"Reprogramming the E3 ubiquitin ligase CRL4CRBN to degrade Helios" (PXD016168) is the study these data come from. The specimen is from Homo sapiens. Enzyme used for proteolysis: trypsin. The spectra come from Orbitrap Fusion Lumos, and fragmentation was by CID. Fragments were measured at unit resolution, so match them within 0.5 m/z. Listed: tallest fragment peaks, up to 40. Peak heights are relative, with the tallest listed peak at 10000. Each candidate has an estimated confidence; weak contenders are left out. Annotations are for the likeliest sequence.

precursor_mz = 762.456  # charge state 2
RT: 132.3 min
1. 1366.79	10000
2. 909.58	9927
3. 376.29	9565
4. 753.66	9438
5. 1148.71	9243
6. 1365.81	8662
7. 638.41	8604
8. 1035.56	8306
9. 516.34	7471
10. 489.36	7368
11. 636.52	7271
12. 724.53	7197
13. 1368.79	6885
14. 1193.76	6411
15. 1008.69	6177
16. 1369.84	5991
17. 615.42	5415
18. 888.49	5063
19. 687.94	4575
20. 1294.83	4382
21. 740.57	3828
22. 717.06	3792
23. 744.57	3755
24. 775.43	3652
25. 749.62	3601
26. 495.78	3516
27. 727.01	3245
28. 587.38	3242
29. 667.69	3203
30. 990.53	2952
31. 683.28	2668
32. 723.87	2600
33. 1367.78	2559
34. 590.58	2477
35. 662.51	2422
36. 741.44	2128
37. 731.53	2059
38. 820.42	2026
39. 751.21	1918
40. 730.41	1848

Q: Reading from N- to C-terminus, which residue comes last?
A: The residue is lysine (K).

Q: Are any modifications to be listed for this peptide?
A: Yes (a TMT 6/10/11-plex tag on the N-terminus, carbamidomethylation on C5 and a TMT 6/10/11-plex tag on K9).

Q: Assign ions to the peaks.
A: 376.29 is y(1) | 489.36 is y(2) | 636.52 is y(3) | 749.62 is y(4) | 909.58 is y(5) | 1008.69 is y(6) | 1193.76 is y(8) | 516.34 is b(3) | 615.42 is b(4) | 775.43 is b(5) | 888.49 is b(6) | 1035.56 is b(7) | 1148.71 is b(8) | 731.53 is y(4)-H2O | 753.66 is p-H2O++

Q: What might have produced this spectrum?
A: [TMT6plex]-TGQVC[Carbamidomethyl]LFLK[TMT6plex], very high

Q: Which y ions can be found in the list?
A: y1, y2, y3, y4, y5, y6 and y8.